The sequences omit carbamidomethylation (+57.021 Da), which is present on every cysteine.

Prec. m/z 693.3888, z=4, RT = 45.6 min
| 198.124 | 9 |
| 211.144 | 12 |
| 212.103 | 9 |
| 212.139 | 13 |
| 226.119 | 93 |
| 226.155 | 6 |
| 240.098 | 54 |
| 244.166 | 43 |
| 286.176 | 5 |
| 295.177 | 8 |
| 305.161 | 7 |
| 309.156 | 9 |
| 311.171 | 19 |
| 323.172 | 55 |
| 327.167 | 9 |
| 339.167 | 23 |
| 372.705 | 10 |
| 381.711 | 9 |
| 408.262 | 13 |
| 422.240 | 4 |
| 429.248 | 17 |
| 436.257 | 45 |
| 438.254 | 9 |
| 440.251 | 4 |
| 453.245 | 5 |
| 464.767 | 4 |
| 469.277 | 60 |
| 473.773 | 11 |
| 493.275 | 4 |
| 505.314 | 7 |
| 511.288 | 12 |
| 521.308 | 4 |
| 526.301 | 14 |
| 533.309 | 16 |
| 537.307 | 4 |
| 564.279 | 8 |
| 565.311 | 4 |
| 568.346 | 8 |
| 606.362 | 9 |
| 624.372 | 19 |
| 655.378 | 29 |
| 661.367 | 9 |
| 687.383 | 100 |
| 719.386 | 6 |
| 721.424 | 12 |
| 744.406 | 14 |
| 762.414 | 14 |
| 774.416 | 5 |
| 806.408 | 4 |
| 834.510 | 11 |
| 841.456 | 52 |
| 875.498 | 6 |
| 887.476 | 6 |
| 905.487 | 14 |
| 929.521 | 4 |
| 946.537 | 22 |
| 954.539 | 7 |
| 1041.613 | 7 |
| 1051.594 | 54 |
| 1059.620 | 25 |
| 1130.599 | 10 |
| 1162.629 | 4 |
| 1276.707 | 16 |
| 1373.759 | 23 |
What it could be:
1) (pyro)-QQVPQPIPQTLALPPQPLWSVPQPK (secure)
Modified residues: cyclisation to pyroglutamate on the N-terminus
Elemental formula: C131H204N32O34
Monoisotopic mass: 2769.5218 Da
Precursor mass error: +1.6 ppm
Cleavages seen: 13 of 24
Protein match: Beta-casein (CSN2, P05814)
Location: 151-175
Neutral mass: 2769.526 Da
Ions assigned: 198.12 int. PQ-CO, 211.14 int. PI, 212.10 a2, 226.12 int. PQ, 226.16 y2-H2O, 240.10 b2, 244.17 y2, 286.18 int. TLA, 309.16 int. PQT-H2O, 311.17 a3, 323.17 int. PQP, 327.17 int. PQT, 339.17 b3, 422.24 int. VPQP, 436.26 int. PQPI, 440.25 int. IPQT, 453.25 int. QVPQ, 469.28 y4, 511.29 int. PQTLA, 526.30 y9++, 533.31 int. PQPIP, 537.31 int. PIPQT, 564.28 b5, 568.35 y5, 624.37 int. PQTLAL, 655.38 y6, 661.37 int. PQPIPQ, 687.38 y12++, 719.39 int. PPQPLW, 774.42 b7, 841.46 y7, 954.54 y8, 1051.59 y9, 1162.63 y10-NH3, 1276.71 y11, 1373.76 y12

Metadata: The origin of the sample is Homo sapiens. Sample conditions: material: breast milk. The method of fragmentation was HCD.